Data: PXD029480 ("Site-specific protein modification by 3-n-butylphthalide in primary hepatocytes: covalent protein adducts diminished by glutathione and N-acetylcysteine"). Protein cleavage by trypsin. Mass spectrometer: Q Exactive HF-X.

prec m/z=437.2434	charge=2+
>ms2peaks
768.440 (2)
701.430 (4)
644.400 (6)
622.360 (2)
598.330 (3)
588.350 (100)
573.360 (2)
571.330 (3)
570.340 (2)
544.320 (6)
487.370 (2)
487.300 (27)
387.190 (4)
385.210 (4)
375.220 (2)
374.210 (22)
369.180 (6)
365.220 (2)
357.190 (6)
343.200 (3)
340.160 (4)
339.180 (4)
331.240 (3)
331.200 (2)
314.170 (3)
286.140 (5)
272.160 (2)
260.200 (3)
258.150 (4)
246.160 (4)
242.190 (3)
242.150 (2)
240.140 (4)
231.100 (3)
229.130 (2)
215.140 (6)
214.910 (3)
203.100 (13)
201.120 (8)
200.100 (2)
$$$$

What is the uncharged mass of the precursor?
It is 872.472 Da, since (m/z − 1.00728) × 2 gives that value.

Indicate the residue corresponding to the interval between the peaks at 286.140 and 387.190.
With a residue mass of 101.048, threonine (T) matches the gap of 101.050.

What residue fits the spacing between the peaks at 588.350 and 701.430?
With a residue mass of 113.084, leucine or isoleucine (L/I) matches the gap of 113.080.

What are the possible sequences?
DGITIQAR [99%]

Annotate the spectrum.
215.140 int(IT)
229.130 y2-NH3
242.150 int(IQ)
246.160 y2
258.150 a3
272.160 int(GIT)
286.140 b3
343.200 int(TIQ)
357.190 y3-NH3
369.180 b4-H2O
374.210 y3
387.190 b4
487.300 y4
570.340 y5-H2O
571.330 y5-NH3
588.350 y5
701.430 y6